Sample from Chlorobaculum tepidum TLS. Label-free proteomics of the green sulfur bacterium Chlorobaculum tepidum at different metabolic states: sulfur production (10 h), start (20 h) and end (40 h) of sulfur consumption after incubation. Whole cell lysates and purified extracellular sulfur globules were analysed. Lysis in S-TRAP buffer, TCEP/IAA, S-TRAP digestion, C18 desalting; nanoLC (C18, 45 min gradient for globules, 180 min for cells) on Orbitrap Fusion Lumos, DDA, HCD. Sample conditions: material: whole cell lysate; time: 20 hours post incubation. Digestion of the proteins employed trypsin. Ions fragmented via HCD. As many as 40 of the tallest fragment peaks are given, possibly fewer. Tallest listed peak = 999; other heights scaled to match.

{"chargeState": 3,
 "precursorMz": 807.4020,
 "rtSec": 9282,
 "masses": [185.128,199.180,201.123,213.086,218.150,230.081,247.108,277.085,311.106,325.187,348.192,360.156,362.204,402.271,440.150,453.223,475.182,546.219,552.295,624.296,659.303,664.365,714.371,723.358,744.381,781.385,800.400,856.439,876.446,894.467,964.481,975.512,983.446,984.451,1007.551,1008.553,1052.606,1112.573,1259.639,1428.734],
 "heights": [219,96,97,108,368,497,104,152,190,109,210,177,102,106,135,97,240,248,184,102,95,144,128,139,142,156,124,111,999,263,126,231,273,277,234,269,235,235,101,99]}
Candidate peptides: {"LTLSHDGGILITSEPFDFDASGK": "90%"}
Elemental formula: C108H166N26O37
Monoisotopic mass: 2419.1907 Da
Matched intensity: 23%
Backbone bonds with an ion: 6 of 22
From protein: Para-aminobenzoate synthetase, putative (CT1712, Q8KBS1)
Organism: Chlorobaculum tepidum
Residues whose order the peaks leave open: L1-G8, I11-E14, P15-D17, F18-D19, A20-K23
Peak assignments: 360.156 -> int PFD | 362.204 -> y4 | 624.296 -> y6 | 781.385 -> b8 | 894.467 -> b9 | 983.446 -> y9 | 984.451 -> y9 M+1 | 1007.551 -> b10 | 1008.553 -> b10 M+1